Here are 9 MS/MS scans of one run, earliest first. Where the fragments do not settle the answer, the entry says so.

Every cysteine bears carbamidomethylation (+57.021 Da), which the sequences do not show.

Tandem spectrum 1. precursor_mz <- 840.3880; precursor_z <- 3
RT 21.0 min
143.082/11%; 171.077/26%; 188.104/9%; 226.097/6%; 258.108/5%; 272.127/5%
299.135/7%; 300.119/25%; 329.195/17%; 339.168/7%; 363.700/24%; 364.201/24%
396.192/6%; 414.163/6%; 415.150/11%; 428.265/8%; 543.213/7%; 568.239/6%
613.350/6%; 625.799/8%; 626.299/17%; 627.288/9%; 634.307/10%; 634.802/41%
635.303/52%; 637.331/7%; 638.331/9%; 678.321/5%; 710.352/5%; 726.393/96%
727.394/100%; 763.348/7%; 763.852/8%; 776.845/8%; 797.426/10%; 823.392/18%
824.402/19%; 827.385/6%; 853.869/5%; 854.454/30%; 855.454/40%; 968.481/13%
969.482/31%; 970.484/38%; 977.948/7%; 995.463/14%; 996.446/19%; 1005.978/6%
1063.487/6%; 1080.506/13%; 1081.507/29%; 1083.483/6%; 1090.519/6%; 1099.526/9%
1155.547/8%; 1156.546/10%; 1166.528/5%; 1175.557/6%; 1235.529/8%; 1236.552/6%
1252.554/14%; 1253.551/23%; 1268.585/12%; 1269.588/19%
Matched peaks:
| m/z | ion |
|---|---|
| 329.195 | y3 +GPR |
| 428.265 | y4 +V |
| 613.350 | y6 +GQ |
| 726.393 | y7 +P[+15.9949] |
| 363.700 | y7++ |
| 797.426 | y8 +A |
| 854.454 | y9 +G |
| 968.481 | y10 +N |
| 634.307 | y13++ +P[+15.9949]GE |
| 827.385 | y17++ |
| 568.239 | b7 |
| 995.463 | b11 |
| 1252.554 | b14 +P[+15.9949]GS |
| 1080.506 | y11-NH3 |
| 625.799 | y13-NH3++ |
| 996.446 | y21-NH3++ |
| 396.192 | b9-H2O++ |
| 1235.529 | b14-NH3 |
| 258.108 | a3 |
| 299.135 | int. P[+15.9949]GQ |
| 300.119 | int. GEP[+15.9949] |
| 339.168 | int. P[+15.9949]GPA |
| 414.163 | int. P[+15.9949]GEN |
Rank 1: GDP[+15.9949]GPAGP[+15.9949]KGEP[+15.9949]GSP[+15.9949]GENGAP[+15.9949]GQVGPR [30%]

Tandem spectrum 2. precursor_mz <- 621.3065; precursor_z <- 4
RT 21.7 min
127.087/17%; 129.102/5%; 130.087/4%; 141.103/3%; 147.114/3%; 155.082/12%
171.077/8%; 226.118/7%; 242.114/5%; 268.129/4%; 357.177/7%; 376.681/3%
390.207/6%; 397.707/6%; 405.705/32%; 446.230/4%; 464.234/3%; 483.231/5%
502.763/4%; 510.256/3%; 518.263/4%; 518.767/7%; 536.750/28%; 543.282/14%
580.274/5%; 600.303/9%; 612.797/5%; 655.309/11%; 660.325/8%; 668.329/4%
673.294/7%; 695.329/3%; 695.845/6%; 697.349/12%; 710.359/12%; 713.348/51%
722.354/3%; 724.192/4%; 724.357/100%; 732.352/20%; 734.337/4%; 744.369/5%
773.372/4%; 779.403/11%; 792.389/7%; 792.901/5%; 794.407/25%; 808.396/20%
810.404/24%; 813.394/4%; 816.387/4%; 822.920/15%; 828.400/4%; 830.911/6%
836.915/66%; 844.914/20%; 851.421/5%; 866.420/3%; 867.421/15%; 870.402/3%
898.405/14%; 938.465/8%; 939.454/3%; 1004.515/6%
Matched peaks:
| m/z | ion |
|---|---|
| 147.114 | y1 +K |
| 446.230 | y4 +P[+15.9949]GE |
| 543.282 | y5 +P |
| 600.303 | y6 +G |
| 713.348 | y7 +P[+15.9949] |
| 357.177 | y7++ |
| 810.404 | y8 +P |
| 405.705 | y8++ |
| 867.421 | y9 +G |
| 938.465 | y10 +A |
| 518.263 | y11++ +P |
| 155.082 | b2 +GP |
| 655.309 | b7 |
| 376.681 | b8++ +P |
| 518.767 | b11++ +AGR |
| 660.325 | b14++ +PGE |
| 695.845 | b15++ +A |
| 464.234 | b15+++ |
| 724.357 | b16++ +G |
| 483.231 | b16+++ |
| 808.396 | b18++ +PA |
| 836.915 | b19++ +G |
| 129.102 | y1-H2O |
| 130.087 | y1-NH3 |
| 695.329 | y7-H2O |
| 792.389 | y8-H2O |
| 792.901 | y17-H2O++ |
| 580.274 | b6-H2O |
| 510.256 | b11-NH3++ |
| 828.400 | b19-NH3++ |
| 127.087 | a2 |
| 171.077 | int. P[+15.9949]G |
| 226.118 | int. GPA |
| 268.129 | int. GPP[+15.9949] |
Rank 1: GPRGETGPAGRPGEAGPAGPP[+15.9949]GPP[+15.9949]GEK [70%]

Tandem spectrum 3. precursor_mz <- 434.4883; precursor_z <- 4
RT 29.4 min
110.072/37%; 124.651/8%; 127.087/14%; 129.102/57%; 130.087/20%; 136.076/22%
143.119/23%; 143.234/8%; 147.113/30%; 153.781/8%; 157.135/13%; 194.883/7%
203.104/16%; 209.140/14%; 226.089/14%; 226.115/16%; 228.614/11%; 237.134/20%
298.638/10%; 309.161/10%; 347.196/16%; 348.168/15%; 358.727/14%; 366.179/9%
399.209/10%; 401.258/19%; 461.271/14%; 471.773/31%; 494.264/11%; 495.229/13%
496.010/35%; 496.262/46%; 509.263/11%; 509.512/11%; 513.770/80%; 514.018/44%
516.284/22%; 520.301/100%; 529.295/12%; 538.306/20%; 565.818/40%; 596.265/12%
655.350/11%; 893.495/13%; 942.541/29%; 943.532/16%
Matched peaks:
| m/z | ion |
|---|---|
| 147.113 | y1 +K |
| 358.727 | y7++ |
| 942.541 | y9 +PE |
| 471.773 | y9++ |
| 520.301 | y10++ +P |
| 596.265 | b5 |
| 298.638 | b5++ |
| 348.168 | b6++ +V |
| 129.102 | y1-H2O |
| 130.087 | y1-NH3 |
| 203.104 | a2 |
| 366.179 | int. EVH |
| 110.072 | imm. H |
Rank 1: TEEVHVPPETRVAAAK with an M+1 precursor [90%]
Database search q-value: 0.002
Order not fixed by the main ion series: T1-H5, P8-E9, T10-A15

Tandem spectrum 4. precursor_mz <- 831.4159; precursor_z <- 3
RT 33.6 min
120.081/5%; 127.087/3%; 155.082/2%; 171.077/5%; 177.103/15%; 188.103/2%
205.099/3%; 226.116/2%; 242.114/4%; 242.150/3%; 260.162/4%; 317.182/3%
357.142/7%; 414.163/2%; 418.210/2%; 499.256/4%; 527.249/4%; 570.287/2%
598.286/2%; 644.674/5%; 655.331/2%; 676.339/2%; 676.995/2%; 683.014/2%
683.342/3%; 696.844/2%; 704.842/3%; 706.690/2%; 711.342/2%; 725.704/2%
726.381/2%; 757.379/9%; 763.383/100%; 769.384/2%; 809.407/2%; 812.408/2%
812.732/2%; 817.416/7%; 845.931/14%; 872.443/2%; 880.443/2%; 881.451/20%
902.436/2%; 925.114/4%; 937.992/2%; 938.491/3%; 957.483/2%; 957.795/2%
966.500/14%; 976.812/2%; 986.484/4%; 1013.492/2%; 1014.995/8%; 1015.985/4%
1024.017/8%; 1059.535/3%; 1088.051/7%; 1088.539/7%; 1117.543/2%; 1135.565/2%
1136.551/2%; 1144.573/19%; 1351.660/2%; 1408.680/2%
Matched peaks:
| m/z | ion |
|---|---|
| 260.162 | y2 +P[+15.9949]K |
| 317.182 | y3 +G |
| 655.331 | y7 |
| 817.416 | y17++ |
| 845.931 | y18++ +G |
| 881.451 | y19++ +A |
| 937.992 | y20++ +I |
| 966.500 | y21++ +G |
| 1024.017 | y22++ +D |
| 1059.535 | y23++ +A |
| 1088.051 | y24++ +G |
| 725.704 | y24+++ |
| 1144.573 | y25++ +P[+15.9949] |
| 763.383 | y25+++ |
| 812.408 | y26+++ +F |
| 205.099 | b2 +GF |
| 1351.660 | b15 |
| 676.339 | b15++ |
| 1408.680 | b16 +G |
| 704.842 | b16++ |
| 1088.539 | b24++ |
| 242.150 | y2-H2O |
| 872.443 | y19-H2O++ |
| 957.483 | y21-H2O++ |
| 1014.995 | y22-H2O++ |
| 1135.565 | y25-H2O++ |
| 177.103 | a2 |
| 127.087 | int. GP-CO |
| 155.082 | int. GP |
| 171.077 | int. P[+15.9949]G |
| 242.114 | int. P[+15.9949]GA |
| 357.142 | int. P[+15.9949]GAD |
| 414.163 | int. P[+15.9949]GADG |
| 527.249 | int. P[+15.9949]GADGI |
| 120.081 | imm. F |
| 938.491 | y20++ iso1 |
Rank 1: GFP[+15.9949]GADGIAGPKGPP[+15.9949]GERGSP[+15.9949]GPAGP[+15.9949]K [60%]

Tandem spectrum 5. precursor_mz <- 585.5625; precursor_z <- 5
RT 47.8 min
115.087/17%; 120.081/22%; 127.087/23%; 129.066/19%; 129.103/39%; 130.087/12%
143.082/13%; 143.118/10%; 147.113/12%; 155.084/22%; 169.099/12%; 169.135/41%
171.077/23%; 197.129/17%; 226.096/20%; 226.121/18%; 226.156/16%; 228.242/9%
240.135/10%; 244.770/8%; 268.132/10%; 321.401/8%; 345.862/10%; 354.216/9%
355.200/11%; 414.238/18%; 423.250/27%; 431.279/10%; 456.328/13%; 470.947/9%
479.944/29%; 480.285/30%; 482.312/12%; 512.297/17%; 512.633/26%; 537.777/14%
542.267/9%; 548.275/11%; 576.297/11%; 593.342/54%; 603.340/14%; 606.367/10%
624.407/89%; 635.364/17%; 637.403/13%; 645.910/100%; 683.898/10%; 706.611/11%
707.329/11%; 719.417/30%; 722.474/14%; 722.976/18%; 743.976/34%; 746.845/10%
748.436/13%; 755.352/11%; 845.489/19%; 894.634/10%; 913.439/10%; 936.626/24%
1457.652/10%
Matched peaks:
| m/z | ion |
|---|---|
| 147.113 | y1 +K |
| 936.626 | y8 |
| 645.910 | y11++ +PEK |
| 743.976 | y13++ +PV |
| 226.156 | b2 +KP |
| 354.216 | b3 +Q |
| 593.342 | b6 +PAA |
| 635.364 | b12++ |
| 683.898 | b13++ +P |
| 719.417 | b14++ +A |
| 479.944 | b14+++ |
| 512.297 | b15+++ +P |
| 129.103 | y1-H2O |
| 130.087 | y1-NH3 |
| 637.403 | y11-NH3++ |
| 169.099 | b3-NH3++ |
| 240.135 | int. PAA |
| 355.200 | int. KPE |
| 512.633 | b15+++ iso1 |
Rank 1: KPQPAAPPKKPEPAPVPEKPK[+43.0058]LVPVLK [35%]

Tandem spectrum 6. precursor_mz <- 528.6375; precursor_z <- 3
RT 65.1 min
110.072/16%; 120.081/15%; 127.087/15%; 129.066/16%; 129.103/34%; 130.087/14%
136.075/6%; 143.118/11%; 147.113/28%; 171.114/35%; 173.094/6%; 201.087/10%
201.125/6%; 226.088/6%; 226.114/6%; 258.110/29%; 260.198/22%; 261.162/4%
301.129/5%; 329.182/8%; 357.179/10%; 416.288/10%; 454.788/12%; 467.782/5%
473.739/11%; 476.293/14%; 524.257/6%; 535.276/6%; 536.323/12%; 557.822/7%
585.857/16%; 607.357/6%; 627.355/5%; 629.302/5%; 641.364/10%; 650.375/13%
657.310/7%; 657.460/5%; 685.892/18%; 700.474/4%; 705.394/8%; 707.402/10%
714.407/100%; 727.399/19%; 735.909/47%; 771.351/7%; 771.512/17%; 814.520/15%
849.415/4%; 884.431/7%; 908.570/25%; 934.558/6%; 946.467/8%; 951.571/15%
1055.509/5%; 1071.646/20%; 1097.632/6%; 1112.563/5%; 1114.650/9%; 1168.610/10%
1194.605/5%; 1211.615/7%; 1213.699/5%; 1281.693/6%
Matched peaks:
| m/z | ion |
|---|---|
| 147.113 | y1 +K |
| 260.198 | y2 +I |
| 416.288 | y4 +GV |
| 700.474 | y6 +LK[+43.0058] |
| 814.520 | y7 +N |
| 951.571 | y8 +H |
| 476.293 | y8++ |
| 1114.650 | y9 +Y |
| 557.822 | y9++ |
| 1213.699 | y10 +V |
| 607.357 | y10++ |
| 707.402 | y12++ +AE |
| 735.909 | y13++ +G |
| 171.114 | b2 +IG |
| 884.431 | b8 |
| 1168.610 | b10 +LK[+43.0058] |
| 129.103 | y1-H2O |
| 130.087 | y1-NH3 |
| 934.558 | y8-NH3 |
| 467.782 | y8-NH3++ |
| 727.399 | y13-NH3++ |
| 143.118 | a2 |
| 258.110 | int. GAE |
| 357.179 | int. GAEV |
| 110.072 | imm. H |
| 136.075 | imm. Y |
Rank 1: IGAEVYHNLK[+43.0058]GVIK [85%]
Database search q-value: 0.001
Order not fixed by the main ion series: A3-E4, L9-K10, G11-V12

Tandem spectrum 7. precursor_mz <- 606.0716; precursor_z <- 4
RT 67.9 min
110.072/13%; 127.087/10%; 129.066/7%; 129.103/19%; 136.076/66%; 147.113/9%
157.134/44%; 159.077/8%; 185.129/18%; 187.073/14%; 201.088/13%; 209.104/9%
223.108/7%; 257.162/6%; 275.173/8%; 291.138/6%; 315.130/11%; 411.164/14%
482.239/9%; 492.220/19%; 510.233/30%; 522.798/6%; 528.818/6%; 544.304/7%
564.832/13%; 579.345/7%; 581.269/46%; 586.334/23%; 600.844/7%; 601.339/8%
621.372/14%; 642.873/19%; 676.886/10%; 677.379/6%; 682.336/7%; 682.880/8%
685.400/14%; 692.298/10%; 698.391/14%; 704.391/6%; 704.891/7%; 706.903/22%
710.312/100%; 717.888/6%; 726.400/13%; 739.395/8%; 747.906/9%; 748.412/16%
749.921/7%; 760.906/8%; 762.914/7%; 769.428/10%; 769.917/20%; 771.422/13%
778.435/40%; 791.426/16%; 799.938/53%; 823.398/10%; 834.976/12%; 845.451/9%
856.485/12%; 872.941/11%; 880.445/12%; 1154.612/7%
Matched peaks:
| m/z | ion |
|---|---|
| 147.113 | y1 +K |
| 275.173 | y2 +Q |
| 528.818 | y8++ |
| 586.334 | y9++ +D |
| 642.873 | y10++ +I |
| 706.903 | y11++ +Q |
| 771.422 | y12++ +E |
| 799.938 | y13++ +G |
| 856.485 | y14++ +L |
| 209.104 | b2 +HA |
| 411.164 | b4 +DS |
| 510.233 | b5 +V |
| 581.269 | b6 +A |
| 291.138 | b6++ |
| 710.312 | b7 +E |
| 823.398 | b8 +L |
| 129.103 | y1-H2O |
| 257.162 | y2-H2O |
| 698.391 | y11-NH3++ |
| 762.914 | y12-NH3++ |
| 791.426 | y13-NH3++ |
| 492.220 | b5-H2O |
| 692.298 | b7-H2O |
| 482.239 | a5 |
| 159.077 | int. AD-CO |
| 187.073 | int. AD |
| 201.088 | int. AE |
| 315.130 | int. GEQ |
| 110.072 | imm. H |
Rank 1: HADSVAELGEQIDNLQRVK[+43.0058]QK [45%]

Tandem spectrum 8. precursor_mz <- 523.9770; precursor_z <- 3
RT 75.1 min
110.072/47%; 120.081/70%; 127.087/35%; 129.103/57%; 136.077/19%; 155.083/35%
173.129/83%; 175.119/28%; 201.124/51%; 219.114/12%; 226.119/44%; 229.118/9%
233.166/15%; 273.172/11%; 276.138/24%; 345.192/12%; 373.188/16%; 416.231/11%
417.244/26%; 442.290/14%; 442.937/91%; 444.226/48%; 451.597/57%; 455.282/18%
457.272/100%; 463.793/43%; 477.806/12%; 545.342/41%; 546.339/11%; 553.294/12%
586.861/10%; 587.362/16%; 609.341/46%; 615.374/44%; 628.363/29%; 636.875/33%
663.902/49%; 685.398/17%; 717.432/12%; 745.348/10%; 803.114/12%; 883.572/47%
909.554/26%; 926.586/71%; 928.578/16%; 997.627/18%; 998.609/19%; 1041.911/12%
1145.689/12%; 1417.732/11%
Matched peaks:
| m/z | ion |
|---|---|
| 175.119 | y1 +R |
| 417.244 | y3 +LE |
| 545.342 | y4 +K |
| 273.172 | y4++ |
| 926.586 | y7 +PLK[+43.0058] |
| 463.793 | y7++ |
| 997.627 | y8 +A |
| 636.875 | y11++ +GAF |
| 685.398 | y12++ +P |
| 457.272 | y12+++ |
| 201.124 | b2 +IS |
| 909.554 | y7-NH3 |
| 455.282 | y7-NH3++ |
| 628.363 | y11-NH3++ |
| 173.129 | a2 |
| 226.119 | int. PGA |
| 373.188 | int. PGAF |
| 444.226 | int. PGAFA |
| 120.081 | imm. F |
Rank 1: ISPGAFAPLK[+43.0058]KLER [60%]; [+43.0058]-ISPGAFAPLKKLER [25%]
The peaks do not settle the modification site.

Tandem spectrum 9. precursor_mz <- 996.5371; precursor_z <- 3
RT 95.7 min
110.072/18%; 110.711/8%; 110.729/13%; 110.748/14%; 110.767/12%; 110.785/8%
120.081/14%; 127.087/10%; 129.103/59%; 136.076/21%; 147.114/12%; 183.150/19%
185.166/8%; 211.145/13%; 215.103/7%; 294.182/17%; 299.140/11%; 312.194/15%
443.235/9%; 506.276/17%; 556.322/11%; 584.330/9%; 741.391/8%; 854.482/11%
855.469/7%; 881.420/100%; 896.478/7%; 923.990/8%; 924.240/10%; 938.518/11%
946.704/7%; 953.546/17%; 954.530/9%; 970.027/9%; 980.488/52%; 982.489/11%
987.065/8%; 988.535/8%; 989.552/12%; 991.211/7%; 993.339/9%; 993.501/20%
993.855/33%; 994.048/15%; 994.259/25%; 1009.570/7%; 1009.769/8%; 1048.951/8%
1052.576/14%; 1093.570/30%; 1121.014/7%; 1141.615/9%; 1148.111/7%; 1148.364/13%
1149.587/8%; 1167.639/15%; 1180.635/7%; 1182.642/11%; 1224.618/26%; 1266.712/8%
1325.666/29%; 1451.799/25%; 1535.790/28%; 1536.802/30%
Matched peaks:
| m/z | ion |
|---|---|
| 506.276 | y4 |
| 881.420 | y7 +PYD |
| 980.488 | y8 +V |
| 1093.570 | y9 +I |
| 1224.618 | y10 +M |
| 1325.666 | y11 +T |
| 1535.790 | y13 +PL |
| 1180.635 | y21++ |
| 741.391 | b7 |
| 854.482 | b8 +L |
| 953.546 | b9 +V |
| 1167.639 | b11 +VD |
| 584.330 | b11++ |
| 1266.712 | b12 +V |
| 1451.799 | b14 +GQ |
| 938.518 | b18-H2O++ |
| 183.150 | int. PL-CO |
| 211.145 | int. PL |
| 215.103 | int. VD |
| 294.182 | int. PLT-H2O |
| 312.194 | int. PLT |
| 443.235 | int. PLTM |
| 556.322 | int. PLTMI |
| 136.076 | imm. Y |
| 1536.802 | y13 iso1 |
Rank 1: IKAADQNLVVDVGQPLTMIVPYDAYPR with an M+1 precursor [99%]
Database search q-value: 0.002
Order not fixed by the main ion series: I1-Q6, V10-D11, G13-Q14, P15-L16, P21-D23, A24-R27

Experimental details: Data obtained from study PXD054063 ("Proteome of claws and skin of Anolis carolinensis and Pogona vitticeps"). The study covers Anolis carolinensis and Pogona vitticeps. The study tests whether genes linked to claws (hair keratin homologs and epidermal differentiation complex genes EDYM1 and EDCCs) are expressed as proteins in lizard claws. Claws or claw-bearing toes and skin of the green anole and bearded dragon were compared by shotgun proteomics. Recorded for this sample: material: back skin. Protease used: trypsin. Instrument used: Orbitrap Exploris 480. Fragmentation used: HCD.